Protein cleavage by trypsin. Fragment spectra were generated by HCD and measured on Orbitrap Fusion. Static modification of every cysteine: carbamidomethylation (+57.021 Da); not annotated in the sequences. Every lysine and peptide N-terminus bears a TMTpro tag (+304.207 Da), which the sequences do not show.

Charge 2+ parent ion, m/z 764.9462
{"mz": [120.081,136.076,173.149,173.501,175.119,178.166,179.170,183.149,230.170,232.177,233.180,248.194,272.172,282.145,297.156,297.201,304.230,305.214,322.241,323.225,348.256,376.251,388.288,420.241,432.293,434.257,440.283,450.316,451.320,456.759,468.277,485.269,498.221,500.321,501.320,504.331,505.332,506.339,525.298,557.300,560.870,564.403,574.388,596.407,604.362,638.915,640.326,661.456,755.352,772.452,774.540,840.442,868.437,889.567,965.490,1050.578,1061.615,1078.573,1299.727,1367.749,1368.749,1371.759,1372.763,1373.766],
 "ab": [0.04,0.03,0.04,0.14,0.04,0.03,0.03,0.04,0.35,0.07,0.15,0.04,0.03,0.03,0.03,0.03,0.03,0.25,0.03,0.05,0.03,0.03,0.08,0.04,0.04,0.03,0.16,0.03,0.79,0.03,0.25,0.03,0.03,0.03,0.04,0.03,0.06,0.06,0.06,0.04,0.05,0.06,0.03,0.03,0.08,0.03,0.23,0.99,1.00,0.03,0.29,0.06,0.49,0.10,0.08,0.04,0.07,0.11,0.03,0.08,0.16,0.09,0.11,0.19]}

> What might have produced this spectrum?
YGDDLPIK, 0.99

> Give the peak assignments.
y_1 at 451.32, y_2 at 564.40, y_3 at 661.46, y_4 at 774.54, y_5 at 889.57, y_7 at 1061.62, b_1 at 468.28, b_2 at 525.30, b_3 at 640.33, b_4 at 755.35, b_5 at 868.44, b_6 at 965.49, b_7 at 1078.57, a_1 at 440.28, a_5 at 840.44, a_7 at 1050.58, immonium Y at 136.08, cleaved tag at 305.21